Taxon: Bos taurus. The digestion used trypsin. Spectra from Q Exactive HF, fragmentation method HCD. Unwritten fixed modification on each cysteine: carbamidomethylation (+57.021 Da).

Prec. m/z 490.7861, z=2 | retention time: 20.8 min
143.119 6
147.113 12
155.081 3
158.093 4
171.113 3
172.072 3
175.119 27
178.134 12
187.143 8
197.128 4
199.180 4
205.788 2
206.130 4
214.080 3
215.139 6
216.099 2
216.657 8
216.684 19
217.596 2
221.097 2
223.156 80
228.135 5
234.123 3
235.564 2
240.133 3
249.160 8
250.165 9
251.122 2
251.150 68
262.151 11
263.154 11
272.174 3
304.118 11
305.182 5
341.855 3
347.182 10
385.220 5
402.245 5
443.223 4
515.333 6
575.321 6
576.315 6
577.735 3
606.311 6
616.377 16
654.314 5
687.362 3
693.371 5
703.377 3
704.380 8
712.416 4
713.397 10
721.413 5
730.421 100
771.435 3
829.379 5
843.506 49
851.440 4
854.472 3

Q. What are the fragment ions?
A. 175.12: y1 +R, 402.25: y3 +NI, 515.33: y4 +I, 616.38: y5 +T, 730.42: y6 +N, 843.51: y7 +L, 251.15: b2 +HL, 693.37: b6, 158.09: y1-NH3, 385.22: y3-NH3, 712.42: y6-H2O, 713.40: y6-NH3, 223.16: a2, 187.14: internal TI-CO, 197.13: internal TI-H2O, 215.14: internal TI, 216.10: internal NT, 228.14: internal LN, 443.22: internal NTIN

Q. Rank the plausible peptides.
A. HLNTINIR, probability 0.99

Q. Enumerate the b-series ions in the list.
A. b2 and b6.

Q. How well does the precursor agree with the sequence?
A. A theoretical m/z of 490.7854 puts the error at +1.4 ppm.

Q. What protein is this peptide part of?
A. WASH complex subunit 4 (WASHC4, A0A3Q1MJ20), residues 815 to 822.

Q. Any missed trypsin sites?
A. Missed sites: 0.